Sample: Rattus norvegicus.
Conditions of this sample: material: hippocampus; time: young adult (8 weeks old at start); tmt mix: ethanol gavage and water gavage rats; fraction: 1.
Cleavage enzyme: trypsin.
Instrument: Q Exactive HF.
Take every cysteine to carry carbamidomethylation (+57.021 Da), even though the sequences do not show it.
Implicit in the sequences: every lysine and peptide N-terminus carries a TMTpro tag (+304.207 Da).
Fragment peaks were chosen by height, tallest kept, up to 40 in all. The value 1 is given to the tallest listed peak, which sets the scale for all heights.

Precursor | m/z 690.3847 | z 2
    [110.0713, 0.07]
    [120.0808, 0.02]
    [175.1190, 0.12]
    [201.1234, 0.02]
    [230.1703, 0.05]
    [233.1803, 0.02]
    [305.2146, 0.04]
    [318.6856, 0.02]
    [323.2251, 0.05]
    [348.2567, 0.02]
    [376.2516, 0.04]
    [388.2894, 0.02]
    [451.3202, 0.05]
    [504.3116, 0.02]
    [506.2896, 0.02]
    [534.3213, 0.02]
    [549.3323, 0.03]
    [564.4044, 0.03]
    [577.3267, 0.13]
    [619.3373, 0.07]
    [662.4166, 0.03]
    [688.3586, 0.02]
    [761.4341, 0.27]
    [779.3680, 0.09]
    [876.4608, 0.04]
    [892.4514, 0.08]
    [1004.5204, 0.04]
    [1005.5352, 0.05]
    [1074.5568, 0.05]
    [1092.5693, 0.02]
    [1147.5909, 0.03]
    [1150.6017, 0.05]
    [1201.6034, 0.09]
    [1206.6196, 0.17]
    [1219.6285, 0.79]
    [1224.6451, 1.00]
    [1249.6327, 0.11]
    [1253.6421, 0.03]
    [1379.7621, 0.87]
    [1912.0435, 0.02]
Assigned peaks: 1379.7621 -> p, 761.4341 -> y6, 175.1190 -> y1, 779.3680 -> b4, 892.4514 -> b5, 619.3373 -> b3, 1074.5568 -> b7-18, 1005.5352 -> b6, 1004.5204 -> y8, 376.2516 -> b1, 305.2146 -> tag ion, 876.4608 -> y7, 348.2567 -> a1, 1092.5693 -> b7, 504.3116 -> b2
ID: AQDCILSLR, probability 0.99
Modifications: only the fixed ones
Monoisotopic mass: 1378.7563 Da
Mass error: -1.1 ppm
Bond coverage: 8 of 8
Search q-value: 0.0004
Source protein: SH2 domain-containing adapter protein D (Shd, A0A8I6ACG0)
Location: 256-264
Organism: Rattus norvegicus
Residues whose order the peaks leave open: none